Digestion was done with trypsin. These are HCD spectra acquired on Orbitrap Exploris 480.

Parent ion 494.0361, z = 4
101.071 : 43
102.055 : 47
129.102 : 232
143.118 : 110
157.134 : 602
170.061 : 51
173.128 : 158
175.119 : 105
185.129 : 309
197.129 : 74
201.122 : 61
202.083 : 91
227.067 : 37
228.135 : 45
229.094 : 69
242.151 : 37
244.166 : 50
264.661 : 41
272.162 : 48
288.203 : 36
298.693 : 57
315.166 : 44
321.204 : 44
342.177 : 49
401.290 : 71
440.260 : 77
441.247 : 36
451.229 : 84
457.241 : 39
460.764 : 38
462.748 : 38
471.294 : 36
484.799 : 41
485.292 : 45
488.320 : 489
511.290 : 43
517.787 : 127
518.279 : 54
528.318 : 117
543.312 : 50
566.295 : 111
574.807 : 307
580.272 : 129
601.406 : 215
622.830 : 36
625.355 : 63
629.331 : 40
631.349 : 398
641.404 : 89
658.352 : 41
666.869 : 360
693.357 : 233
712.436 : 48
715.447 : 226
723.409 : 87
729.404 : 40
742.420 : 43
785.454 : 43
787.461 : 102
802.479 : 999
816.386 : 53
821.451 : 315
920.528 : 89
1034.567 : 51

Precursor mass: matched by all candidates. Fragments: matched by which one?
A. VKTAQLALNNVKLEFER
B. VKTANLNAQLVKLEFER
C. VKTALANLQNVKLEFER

(A)
For the b and y ions, the match counts are 19 for A, 8 for B and 10 for C.

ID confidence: 99%
Assigned peaks: 175.12 (y1) | 451.23 (y3) | 580.27 (y4) | 693.36 (y5) | 821.45 (y6) | 920.53 (y7) | 460.76 (y7^2) | 1034.57 (y8) | 517.79 (y8^2) | 574.81 (y9^2) | 631.35 (y10^2) | 666.87 (y11^2) | 723.41 (y12^2) | 625.36 (y16^3) | 528.32 (b5) | 264.66 (b5^2) | 641.40 (b6) | 321.20 (b6^2) | 712.44 (b7) | 566.30 (y9-NH3^2) | 622.83 (y10-NH3^2) | 658.35 (y11-NH3^2) | 511.29 (b5-NH3) | 342.18 (internal LNN) | 441.25 (internal LNNV) | 101.07 (imm(Q)) | 102.06 (imm(E))
Probably mixed in: ALSNISILR, 2+, precursor 493.80. Ions: 185.13 (b2) | 272.16 (b3) | 288.20 (y2) | 401.29 (y3) | 488.32 (y4) | 601.41 (y5) | 715.45 (y6) | 802.48 (y7)